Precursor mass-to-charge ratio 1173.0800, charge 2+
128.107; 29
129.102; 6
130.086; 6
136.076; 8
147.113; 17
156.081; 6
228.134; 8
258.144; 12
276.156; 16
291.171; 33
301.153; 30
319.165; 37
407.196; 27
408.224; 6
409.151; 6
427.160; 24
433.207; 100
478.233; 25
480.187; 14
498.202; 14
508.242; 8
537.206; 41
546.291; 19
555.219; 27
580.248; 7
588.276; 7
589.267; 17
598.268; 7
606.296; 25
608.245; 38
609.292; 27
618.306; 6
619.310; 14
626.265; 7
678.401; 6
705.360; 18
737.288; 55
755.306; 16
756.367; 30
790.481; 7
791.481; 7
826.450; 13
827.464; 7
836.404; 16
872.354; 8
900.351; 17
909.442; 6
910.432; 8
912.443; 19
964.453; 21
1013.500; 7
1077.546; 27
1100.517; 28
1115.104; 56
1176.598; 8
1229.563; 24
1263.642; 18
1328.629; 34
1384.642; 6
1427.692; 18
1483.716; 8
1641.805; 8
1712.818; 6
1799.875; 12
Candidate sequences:
1. (+42.01)-IYNLGTGTGYSVLQMVQAMEK (0.85)
Modifications: acetylation on the N-terminus
Chemical formula: C103H165N25O33S2
Organism: Homo sapiens
Precursor neutral mass: 2344.145 Da
Order not fixed by the main ion series: I1-Y2, G5-T6, G7-T8, G9-Y10
Fragment assignments:
147.113 → y1
276.156 → y2
407.196 → y3
478.233 → y4
606.296 → y5
705.360 → y6
836.404 → y7
964.453 → y8
1077.546 → y9
1176.598 → y10
1263.642 → y11
1483.716 → y13
1641.805 → y15
1799.875 → y17
319.165 → b2
433.207 → b3
546.291 → b4
129.102 → y1-H2O
130.086 → y1-NH3
258.144 → y2-H2O
588.276 → y5-H2O
589.267 → y5-NH3
301.153 → b2-H2O
128.107 → a1
291.171 → a2
228.134 → internal-NL
136.076 → Y immonium

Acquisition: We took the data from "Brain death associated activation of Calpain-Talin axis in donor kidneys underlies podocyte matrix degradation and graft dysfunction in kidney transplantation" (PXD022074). The sample material stems from Homo sapiens. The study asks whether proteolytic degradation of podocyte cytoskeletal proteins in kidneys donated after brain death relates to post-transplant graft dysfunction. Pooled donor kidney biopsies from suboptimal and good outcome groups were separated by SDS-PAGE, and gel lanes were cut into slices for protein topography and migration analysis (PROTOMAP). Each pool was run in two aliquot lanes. Conditions of this sample: run type: fraction series; material: kidney cortex biopsy, pooled; fraction: gel slice 16. Proteins were cut into peptides with trypsin. These spectra were measured on Q Exactive HF.